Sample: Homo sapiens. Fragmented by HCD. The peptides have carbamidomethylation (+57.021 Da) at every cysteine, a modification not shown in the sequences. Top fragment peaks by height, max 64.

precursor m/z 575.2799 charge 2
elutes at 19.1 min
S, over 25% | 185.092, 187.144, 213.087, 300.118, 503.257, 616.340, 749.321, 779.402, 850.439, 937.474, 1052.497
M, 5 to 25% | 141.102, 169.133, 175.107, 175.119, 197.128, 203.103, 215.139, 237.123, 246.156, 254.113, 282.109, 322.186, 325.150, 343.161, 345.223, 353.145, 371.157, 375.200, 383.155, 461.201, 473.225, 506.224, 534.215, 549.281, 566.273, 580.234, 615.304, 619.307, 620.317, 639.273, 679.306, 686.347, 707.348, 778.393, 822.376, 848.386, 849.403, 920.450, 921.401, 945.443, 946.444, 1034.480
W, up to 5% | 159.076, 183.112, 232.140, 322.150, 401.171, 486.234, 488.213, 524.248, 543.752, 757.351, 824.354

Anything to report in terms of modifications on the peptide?
The answer is no.

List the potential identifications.
1) PDSAYLQEAR (prob. 99%)

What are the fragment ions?
937.474 y8; 1052.497 y9; 779.402 y6; 616.340 y5; 213.087 b2; 850.439 y7; 503.257 y4; 185.092 a2; 300.118 b3; 175.119 y1; 246.156 y2; 371.157 b4; 353.145 b4-18; 506.224 a5; 566.273 prec-18^2+; 375.200 y3; 534.215 b5; 282.109 b3-18; 1034.480 y9-18; 920.450 y8-17; 343.161 a4; 757.351 b7-18; 486.234 y4-17; 159.076 int SA

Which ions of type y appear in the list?
y1, y2, y3, y4, y5, y6, y7, y8 and y9.

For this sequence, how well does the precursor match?
Theoretical m/z = 575.2804, thus error = -0.8 ppm.

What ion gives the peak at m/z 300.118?
Ion: b3. m/z: 300.118. Corresponds to the first 3 residues (PDS), charge 1+.

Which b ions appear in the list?
b2, b3, b4 and b5.